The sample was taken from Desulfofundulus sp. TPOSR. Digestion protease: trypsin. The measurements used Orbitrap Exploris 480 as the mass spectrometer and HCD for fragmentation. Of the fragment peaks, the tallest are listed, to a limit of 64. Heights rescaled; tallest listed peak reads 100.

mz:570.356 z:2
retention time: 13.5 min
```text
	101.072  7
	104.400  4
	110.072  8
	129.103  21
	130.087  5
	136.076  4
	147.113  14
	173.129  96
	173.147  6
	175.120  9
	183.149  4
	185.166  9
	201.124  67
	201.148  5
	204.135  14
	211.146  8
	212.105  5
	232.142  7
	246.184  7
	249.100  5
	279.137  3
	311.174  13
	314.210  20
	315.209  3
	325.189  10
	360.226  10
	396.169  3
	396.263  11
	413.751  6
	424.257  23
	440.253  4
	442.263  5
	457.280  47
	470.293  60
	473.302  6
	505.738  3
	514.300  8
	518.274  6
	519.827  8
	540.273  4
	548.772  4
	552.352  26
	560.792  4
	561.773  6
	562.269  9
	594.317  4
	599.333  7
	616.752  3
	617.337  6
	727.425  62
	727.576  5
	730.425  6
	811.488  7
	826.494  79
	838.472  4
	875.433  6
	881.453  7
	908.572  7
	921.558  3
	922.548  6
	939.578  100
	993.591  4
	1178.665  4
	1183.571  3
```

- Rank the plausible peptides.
  TVIVGRPNVGK
Confidence: good, 90%

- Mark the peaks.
  129.103 → y1-18
130.087 → y1-17
147.113 → y1
173.129 → a2
201.124 → b2
204.135 → y2
212.105 → PN internal
311.174 → PNV internal
314.210 → b3
413.751 → y8^2
514.300 → y5
519.827 → y10^2
727.425 → y7
826.494 → y8
922.548 → y9-17
939.578 → y9
993.591 → b10

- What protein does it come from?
  tRNA modification GTPase MnmE (mnmE, A0A1M6D2D5, Desulfofundulus thermosubterraneus), residues 225 to 235.

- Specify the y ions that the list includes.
  y1, y2, y5, y7, y8, y9 and y10.

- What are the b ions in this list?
  b2, b3 and b10.